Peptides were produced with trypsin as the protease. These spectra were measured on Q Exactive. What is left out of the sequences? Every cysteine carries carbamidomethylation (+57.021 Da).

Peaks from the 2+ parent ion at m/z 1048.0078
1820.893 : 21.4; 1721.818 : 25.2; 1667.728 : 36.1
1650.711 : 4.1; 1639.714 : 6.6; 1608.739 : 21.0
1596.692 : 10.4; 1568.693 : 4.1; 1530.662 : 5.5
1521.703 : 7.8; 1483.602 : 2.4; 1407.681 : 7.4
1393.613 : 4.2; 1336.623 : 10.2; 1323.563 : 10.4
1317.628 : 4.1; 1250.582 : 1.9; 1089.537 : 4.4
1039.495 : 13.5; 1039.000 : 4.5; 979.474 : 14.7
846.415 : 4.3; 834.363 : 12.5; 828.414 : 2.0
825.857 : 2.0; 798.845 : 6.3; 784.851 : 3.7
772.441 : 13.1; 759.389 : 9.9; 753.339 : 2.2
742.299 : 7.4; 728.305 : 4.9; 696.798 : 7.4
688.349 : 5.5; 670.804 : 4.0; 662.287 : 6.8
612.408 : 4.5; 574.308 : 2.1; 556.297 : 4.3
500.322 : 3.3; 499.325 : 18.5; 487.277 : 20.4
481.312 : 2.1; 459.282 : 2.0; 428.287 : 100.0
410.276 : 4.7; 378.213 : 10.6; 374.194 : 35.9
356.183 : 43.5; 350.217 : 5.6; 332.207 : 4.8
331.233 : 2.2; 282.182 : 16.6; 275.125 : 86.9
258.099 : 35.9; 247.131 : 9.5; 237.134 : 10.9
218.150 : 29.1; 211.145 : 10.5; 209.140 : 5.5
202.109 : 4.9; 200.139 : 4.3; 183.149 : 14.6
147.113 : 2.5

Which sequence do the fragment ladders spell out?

The precursor, m/z 1048.0078 with charge state 2+, has neutral mass 2094.001 Da.

Stepping through the y ions from the C-terminus, beginning from water plus a proton (19.018):
y1 147.113: +128.095 = K
y2 218.150: +71.037 = A
y3 331.233: +113.083 = L/I
y4 428.287: +97.054 = P
y5 499.325: +71.038 = A
y6 612.408: +113.083 = L/I
y7 772.441: +160.033 = C(+57.02)
y(n) 1336.623: +564.182 = a stretch of undetermined residues
y(n) 1521.703: +185.080 = possibly A + N, or G + Q (order not shown)
y(n) 1608.739: +87.036 = S
y(n) 1721.818: +113.079 = L/I
y(n) 1820.893: +99.075 = V
Step from the last y ion to MH+: 274.12 = a mass that would fit H + H

b-ion ladder, read starting at the N-terminus, from a single proton (1.007):
b2 275.125: +274.118 = a mass that would fit H + H
b3 374.194: +99.069 = V
b4 487.277: +113.083 = L/I
b5 574.308: +87.031 = S
b6 688.349: +114.041 = N
b7 759.389: +71.040 = A
b8 846.415: +87.026 = S
b(n) 1323.563: +477.148 = a stretch of undetermined residues
b(n) 1483.602: +160.039 = C(+57.02)
b(n) 1596.692: +113.090 = L/I
b(n) 1667.728: +71.036 = A

Partial sequence: [274.118 Da]VLSNAS[477.148 Da]CLAPLAK. Mass does not tell L from I, so L stands for either.

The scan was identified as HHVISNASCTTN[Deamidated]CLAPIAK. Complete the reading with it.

- HH: calculated 274.118, observed 274.118
- C[Carbamidomethyl]TTN[Deamidated]: calculated 477.153, observed 477.148
The peptide's calculated mass is 2093.999 Da.

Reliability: 0.95
Fragment matches: 147.113 y1+ | 183.149 internal PI-CO | 200.139 y2-H2O+ | 209.140 internal HV-CO | 211.145 internal PI | 218.150 y2+ | 237.134 internal HV | 247.131 a2+ | 275.125 b2+ | 282.182 internal LAP | 331.233 y3+ | 350.217 internal HVI | 356.183 b3-H2O+ | 374.194 b3+ | 410.276 y4-H2O+ | 428.287 y4+ | 459.282 a4+ | 487.277 b4+ | 499.325 y5+ | 556.297 b5-H2O+ | 574.308 b5+ | 612.408 y6+ | 662.287 b12++ | 688.349 b6+ | 742.299 b13++ | 759.389 b7+ | 772.441 y7+ | 798.845 b14++ | 825.857 b15-NH3++ | 828.414 b8-H2O+ | 834.363 b15++ | 846.415 b8+ | 979.474 y18++ | 1039.000 precursor-H2O++ | 1039.495 precursor-NH3++ | 1323.563 b12+ | 1336.623 y12+ | 1483.602 b13+ | 1521.703 y14+ | 1568.693 a14+ | 1596.692 b14+ | 1608.739 y15+ | 1650.711 b15-NH3+ | 1667.728 b15+ | 1721.818 y16+ | 1820.893 y17+